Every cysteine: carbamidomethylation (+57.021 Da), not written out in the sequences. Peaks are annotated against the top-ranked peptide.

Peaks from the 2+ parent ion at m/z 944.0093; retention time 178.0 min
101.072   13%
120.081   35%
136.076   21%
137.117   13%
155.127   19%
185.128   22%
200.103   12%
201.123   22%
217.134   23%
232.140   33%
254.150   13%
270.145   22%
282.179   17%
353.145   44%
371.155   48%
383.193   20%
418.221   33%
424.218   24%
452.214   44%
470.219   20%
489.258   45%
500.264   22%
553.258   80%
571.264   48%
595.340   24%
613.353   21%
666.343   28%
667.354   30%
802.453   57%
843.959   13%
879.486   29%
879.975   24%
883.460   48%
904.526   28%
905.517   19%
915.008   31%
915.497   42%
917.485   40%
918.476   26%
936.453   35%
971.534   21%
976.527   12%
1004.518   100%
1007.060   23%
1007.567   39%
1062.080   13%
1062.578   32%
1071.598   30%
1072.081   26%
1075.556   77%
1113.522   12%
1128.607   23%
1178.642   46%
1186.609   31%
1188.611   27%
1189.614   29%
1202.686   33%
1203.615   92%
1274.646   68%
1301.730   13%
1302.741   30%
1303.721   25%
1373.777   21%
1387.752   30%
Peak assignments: 101.072 [Q immonium] | 232.140 [y2] | 282.179 [b3-18] | 418.221 [y3] | 489.258 [y4] | 500.264 [b5] | 595.340 [b6-18] | 613.353 [b6] | 802.453 [y7] | 917.485 [y8] | 1004.518 [y9] | 1075.556 [y10] | 1203.615 [y11] | 1274.646 [y12] | 1387.752 [y13]
Best match: VSIAELAQASN(+0.98)SLIAWGR, 0.99
PTMs: deamidation on N11
Chemical formula: C83H135N23O27
Monoisotopic mass: 1885.9898 Da
Mass error: +7.6 ppm
Source protein: DDRGK domain-containing protein 1 (DDRGK1, Q96HY6)
Position in protein: 289-306
Species: Homo sapiens
Observed mass: 1886.004 Da

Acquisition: The sample was taken from Homo sapiens. Sample details: material: prostate tissue, FFPE radical prostatectomy; extract: whole cell protein extract, FASP digest; method: super-SILAC spike-in, SAX fractionation, Q Exactive. Enzyme: trypsin. The method of fragmentation was HCD.